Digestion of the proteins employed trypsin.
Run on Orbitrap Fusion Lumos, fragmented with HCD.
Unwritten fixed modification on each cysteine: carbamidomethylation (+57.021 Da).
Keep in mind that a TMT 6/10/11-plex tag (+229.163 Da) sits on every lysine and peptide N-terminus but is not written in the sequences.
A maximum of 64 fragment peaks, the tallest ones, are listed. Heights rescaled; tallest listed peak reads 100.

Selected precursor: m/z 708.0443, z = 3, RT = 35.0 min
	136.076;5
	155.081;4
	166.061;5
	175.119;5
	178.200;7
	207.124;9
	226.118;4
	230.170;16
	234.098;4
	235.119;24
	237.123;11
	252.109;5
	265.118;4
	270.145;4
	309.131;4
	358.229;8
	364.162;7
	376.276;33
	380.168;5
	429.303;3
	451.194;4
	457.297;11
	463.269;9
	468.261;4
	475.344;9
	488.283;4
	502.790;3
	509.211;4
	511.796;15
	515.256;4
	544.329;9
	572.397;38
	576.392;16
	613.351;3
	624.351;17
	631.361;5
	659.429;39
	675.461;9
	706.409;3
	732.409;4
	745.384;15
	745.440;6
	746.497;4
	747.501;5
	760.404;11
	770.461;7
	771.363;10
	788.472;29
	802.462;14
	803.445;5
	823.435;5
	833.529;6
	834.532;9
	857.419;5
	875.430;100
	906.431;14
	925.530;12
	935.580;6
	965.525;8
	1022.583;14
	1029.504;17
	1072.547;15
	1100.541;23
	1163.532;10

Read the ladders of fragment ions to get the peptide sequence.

The 3+ precursor at m/z 708.0443 corresponds to a neutral mass of 2121.111 Da.

y series, C-terminal end first, starting from the mass of water plus a proton (19.018):
y1 376.276: +357.258 = K(+229.16)
y2 475.344: +99.068 = V
y3 572.397: +97.053 = P
y4 659.429: +87.032 = S
y5 788.472: +129.043 = E
y6 925.530: +137.058 = H
y7 1022.583: +97.053 = P
Intact peptide (MH+) less the final y ion: 1099.54 = an open gap

b series, N-terminal residue first, counted from a proton (1.007):
b(n) 358.229: +357.222 = perhaps Q, or A + G, after taking off the terminal +229.16 (order unknown)
b(n) 457.297: +99.068 = V
b(n) 544.329: +87.032 = S
b(n) 631.361: +87.032 = S
b(n) 760.404: +129.043 = E
b(n) 875.430: +115.026 = D
b(n) 1029.504: +154.074 = perhaps G + P (order unknown)
b(n) 1100.541: +71.037 = A

What the steps support is (357.222 Da)VSSED(154.074 Da)APHESPVK; they leave the rest open.

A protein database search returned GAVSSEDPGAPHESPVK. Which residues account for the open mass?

357.222 Da is [TMT6plex]-GA, whose residues add up to 357.222.
154.074 Da is PG, whose residues add up to 154.074.
Peptide mass: 2121.111 Da (calculated).

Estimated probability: 99%
Fragment annotation:
155.08  internal PG
207.12  internal PH-CO
226.12  internal PGA
230.17  whole tag
235.12  internal PH
358.23  b2
364.16  internal PHE
376.28  y1
429.30  a3
451.19  internal PHES
457.30  b3
463.27  y6^2+
475.34  y2
502.79  y7-H2O^2+
511.80  y7^2+
544.33  b4
572.40  y3
613.35  b5-H2O
624.35  y10^2+
631.36  b5
659.43  y4
732.41  a6
760.40  b6
770.46  y5-H2O
788.47  y5
857.42  b7-H2O
875.43  b7
925.53  y6
1022.58  y7
1029.50  b9
1072.55  a10
1100.54  b10